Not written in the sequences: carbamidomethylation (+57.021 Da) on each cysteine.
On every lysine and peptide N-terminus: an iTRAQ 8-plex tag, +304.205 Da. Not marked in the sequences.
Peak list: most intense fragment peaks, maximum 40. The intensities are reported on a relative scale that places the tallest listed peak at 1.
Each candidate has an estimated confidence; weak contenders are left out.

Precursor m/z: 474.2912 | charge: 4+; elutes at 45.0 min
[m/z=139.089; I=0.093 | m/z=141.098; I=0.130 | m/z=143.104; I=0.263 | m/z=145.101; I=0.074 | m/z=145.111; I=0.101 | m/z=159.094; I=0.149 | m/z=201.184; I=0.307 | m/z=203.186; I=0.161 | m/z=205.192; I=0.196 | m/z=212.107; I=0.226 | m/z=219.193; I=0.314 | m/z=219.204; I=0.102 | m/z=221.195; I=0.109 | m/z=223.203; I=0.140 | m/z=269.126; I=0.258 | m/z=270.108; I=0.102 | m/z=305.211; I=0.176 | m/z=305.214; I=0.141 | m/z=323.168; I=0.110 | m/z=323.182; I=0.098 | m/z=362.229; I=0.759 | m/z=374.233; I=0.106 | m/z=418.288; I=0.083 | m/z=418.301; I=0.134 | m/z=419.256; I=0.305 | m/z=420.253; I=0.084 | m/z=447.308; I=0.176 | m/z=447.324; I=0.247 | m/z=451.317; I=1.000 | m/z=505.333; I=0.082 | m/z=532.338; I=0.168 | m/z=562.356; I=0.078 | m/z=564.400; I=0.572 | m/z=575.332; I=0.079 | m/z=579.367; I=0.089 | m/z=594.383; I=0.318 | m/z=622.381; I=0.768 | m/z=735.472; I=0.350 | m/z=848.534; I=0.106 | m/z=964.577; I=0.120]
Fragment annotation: 451.317 y(1) +K, 564.400 y(2) +I, 362.229 b(1) +G, 622.381 b(3) +LF, 735.472 b(4) +I, 447.324 a(2), 594.383 a(3), 305.211 tag ion
Possible sequences:
1. GLFIIDPNGVIK, 90%
Mods: only the fixed ones | Formula: C75[13C]14H148N20[15N]2O22 | Monoisotopic mass: 1893.1549 Da | Error: -10.1 ppm | Matched intensity: 47% | Cleavages seen: 5 of 11 | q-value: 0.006 | Organism: Felis catus | Observed mass: 1893.136 Da | Stretches of unproven order: L2-F3, I5-V10

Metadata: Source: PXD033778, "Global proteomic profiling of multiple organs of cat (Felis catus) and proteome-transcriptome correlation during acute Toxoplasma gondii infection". The material is from Felis catus. Conditions of this sample: time: 7 days post-infection. enzyme=trypsin. The peptides were measured on TripleTOF 5600.